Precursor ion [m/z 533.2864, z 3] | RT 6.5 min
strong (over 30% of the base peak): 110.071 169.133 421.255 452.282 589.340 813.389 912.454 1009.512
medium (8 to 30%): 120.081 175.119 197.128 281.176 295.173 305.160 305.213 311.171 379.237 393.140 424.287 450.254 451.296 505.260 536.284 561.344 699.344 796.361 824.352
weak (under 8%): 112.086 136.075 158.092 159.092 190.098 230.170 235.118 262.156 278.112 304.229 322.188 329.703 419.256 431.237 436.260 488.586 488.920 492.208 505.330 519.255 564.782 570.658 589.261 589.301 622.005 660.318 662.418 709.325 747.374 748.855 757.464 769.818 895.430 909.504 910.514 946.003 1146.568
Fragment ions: H immonium = 110.071, R-NH3 immonium = 112.086, F immonium = 120.081, Y immonium = 136.075, y1-NH3 = 158.092, internal PV-CO = 169.133, y1 = 175.119, internal PV = 197.128, internal HP = 235.118, internal NY = 278.112, b2^2 = 295.173, y2-NH3 = 305.160, intact tag = 305.213, internal PVN = 311.171, y2 = 322.188, internal NYD = 393.140, y3 = 421.255, a1 = 424.287, b5^2 = 450.254, b1 = 452.282, internal VNYD = 492.208, y8^2 = 505.260, y4-NH3 = 519.255, y4 = 536.284, a2 = 561.344, y9-H2O^2 = 564.782, internal PVNYD = 589.261, b7^2 = 589.301, b2 = 589.340, y5 = 699.344, y6-NH3 = 796.361, y6 = 813.389, y7-NH3 = 895.430, y7 = 912.454, y8 = 1009.512, y9 = 1146.568
Suggested sequence: (+304.21)-FHPVNYDVFR
Estimated confidence: high, 99%
PTMs: a TMTpro tag on the N-terminus
Chemical formula: C70[13C]7H109N17[15N]2O18
Calculated mass: 1596.8374 Da
Bonds covered: 9 of 9
Observed mass: 1596.837 Da
Order not shown by the fragments: none

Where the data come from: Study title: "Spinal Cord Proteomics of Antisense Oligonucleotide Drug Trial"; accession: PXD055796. This one is from Homo sapiens. Sample conditions: run type: fraction series; material: spinal cord tissue; extract: high-pH reversed-phase peptide fraction; fraction: 05. Proteolytic enzyme: trypsin. The peptide ions were fragmented by HCD; the mass spectrometer was Orbitrap Astral.